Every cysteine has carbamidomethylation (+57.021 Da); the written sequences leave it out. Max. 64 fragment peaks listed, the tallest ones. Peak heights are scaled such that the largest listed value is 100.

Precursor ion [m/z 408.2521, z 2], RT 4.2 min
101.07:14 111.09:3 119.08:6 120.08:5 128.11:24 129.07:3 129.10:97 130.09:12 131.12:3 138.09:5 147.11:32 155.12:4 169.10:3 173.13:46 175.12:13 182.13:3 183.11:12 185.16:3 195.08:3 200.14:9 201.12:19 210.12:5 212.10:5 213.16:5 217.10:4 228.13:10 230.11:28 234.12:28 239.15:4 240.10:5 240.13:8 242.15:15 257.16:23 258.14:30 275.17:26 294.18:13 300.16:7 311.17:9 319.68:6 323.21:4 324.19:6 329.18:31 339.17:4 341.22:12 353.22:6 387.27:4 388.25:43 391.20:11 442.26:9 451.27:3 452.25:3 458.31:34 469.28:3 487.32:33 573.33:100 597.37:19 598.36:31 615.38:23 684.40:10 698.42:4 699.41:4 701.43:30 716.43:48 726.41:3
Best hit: VTQVLQK
Chance of being right: 99%
Calculated mass: 814.4913 Da
Precursor mass error: -2.0 ppm
Bond coverage: 6 of 6
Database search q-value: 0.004
Marked peaks:
m/z 101.07: imm. Q
m/z 129.10: y1-H2O
m/z 130.09: y1-NH3
m/z 147.11: y1
m/z 173.13: a2
m/z 183.11: b2-H2O
m/z 201.12: b2
m/z 257.16: y2-H2O
m/z 258.14: y2-NH3
m/z 275.17: y2
m/z 311.17: b3-H2O
m/z 329.18: b3
m/z 341.22: int(QVL)
m/z 388.25: y3
m/z 442.26: int(TQVL)
m/z 469.28: int(QVLQ)
m/z 487.32: y4
m/z 598.36: y5-NH3
m/z 615.38: y5
m/z 698.42: y6-H2O
m/z 716.43: y6

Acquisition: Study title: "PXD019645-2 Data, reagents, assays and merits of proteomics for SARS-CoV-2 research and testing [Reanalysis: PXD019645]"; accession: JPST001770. Protein cleavage by trypsin. The measurements were made on Orbitrap Fusion Lumos.